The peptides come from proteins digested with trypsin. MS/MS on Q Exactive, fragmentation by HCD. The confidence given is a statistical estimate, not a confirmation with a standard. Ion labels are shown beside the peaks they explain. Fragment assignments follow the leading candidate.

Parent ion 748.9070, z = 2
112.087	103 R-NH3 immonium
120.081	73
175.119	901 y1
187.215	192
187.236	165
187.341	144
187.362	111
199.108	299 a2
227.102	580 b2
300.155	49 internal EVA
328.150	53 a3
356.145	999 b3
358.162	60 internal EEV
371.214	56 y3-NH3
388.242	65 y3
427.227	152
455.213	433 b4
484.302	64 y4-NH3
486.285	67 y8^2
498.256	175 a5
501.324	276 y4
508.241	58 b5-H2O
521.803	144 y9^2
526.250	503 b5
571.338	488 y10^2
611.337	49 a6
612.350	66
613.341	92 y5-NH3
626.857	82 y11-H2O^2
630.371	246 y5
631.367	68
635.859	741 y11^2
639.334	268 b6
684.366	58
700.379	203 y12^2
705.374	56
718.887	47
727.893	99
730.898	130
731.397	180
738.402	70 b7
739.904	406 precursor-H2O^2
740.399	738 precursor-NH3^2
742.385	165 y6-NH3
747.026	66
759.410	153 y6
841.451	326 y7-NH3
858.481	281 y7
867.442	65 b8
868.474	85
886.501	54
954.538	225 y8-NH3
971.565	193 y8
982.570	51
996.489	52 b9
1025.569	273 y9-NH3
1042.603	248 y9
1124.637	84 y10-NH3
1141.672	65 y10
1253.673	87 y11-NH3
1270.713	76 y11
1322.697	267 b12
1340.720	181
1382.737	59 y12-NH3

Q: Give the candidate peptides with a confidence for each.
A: PEEVAIVEELGRR (99%)

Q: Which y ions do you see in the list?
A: y1, y3, y4, y5, y6, y7, y8, y9, y10, y11 and y12.

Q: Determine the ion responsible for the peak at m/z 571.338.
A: That's y10^2 at m/z 571.338, in other words the last 10 residues (VAIVEELGRR), charge 2+.

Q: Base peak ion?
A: The ion at m/z 356.145 is b3, corresponding to the first 3 residues (PEE), charge 1+.